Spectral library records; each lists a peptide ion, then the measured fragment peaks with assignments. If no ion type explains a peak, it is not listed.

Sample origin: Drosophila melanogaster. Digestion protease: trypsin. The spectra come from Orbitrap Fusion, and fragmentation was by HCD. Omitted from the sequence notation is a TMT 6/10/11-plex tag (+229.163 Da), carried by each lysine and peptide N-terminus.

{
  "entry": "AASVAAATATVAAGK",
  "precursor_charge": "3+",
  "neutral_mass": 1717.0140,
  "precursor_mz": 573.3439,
  "mz": [145.097,155.081,173.092,230.170,376.275,433.296,459.275,504.333,540.335,558.344,575.370,629.382,674.438,700.418,771.454,775.486,854.492,872.503,1026.576],
  "y": [4,7,7,34,38,82,8,68,5,31,100,73,17,67,56,14,10,11,18],
  "ann": ["int(AT-CO)","int(AT-H2O)","int(AT)","intact tag","y1+","y2+","b3+","y3+","b4-H2O+","b4+","y4+","b5+","y5+","b6+","b7+","y6+","b8-H2O+","b8+","b10-H2O+"]
}
How sure: 0.99

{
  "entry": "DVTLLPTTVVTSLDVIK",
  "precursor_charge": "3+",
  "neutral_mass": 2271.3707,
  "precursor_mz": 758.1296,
  "mz": [173.128,201.123,230.170,282.144,300.155,316.150,345.196,376.275,399.223,417.197,444.265,489.359,545.312,588.427,630.402,640.386,658.396,703.454,743.486,771.480,816.538,903.570,951.570,969.581,1004.618,1052.618,1070.628,1103.686,1169.697],
  "y": [3,5,8,16,2,3,2,36,2,3,3,35,10,19,3,4,38,29,4,100,9,9,2,3,11,10,4,4,2],
  "ann": ["int(VT-CO)","int(VT)","intact tag","int(PTT-H2O)","int(PTT)","int(SLD)","b1+","y1+","int(PTTV)","int(TSLD)","b2+","y2+","b3+","y3+","a4+","b4-H2O+","b4+","y4+","a5+","b5+","y5+","y6+","b7-H2O+","b7+","y7+","b8-H2O+","b8+","y8+","b9+"]
}
How sure: 0.99

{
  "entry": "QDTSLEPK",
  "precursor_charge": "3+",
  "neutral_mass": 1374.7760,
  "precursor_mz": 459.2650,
  "mz": [230.170,237.167,330.233,358.228,376.275,473.255,473.327,546.307,556.291,574.302,584.359,602.370,633.339,643.323,661.334,746.423,756.407,774.418,903.460],
  "y": [30,24,3,12,54,26,100,5,6,21,9,4,17,37,61,14,4,14,3],
  "ann": ["intact tag","y2++","a1+","b1+","y1+","b2+","y2+","a3+","b3-H2O+","b3+","y3-H2O+","y3+","a4+","b4-H2O+","b4+","a5+","b5-H2O+","b5+","b6+"]
}
How sure: 0.99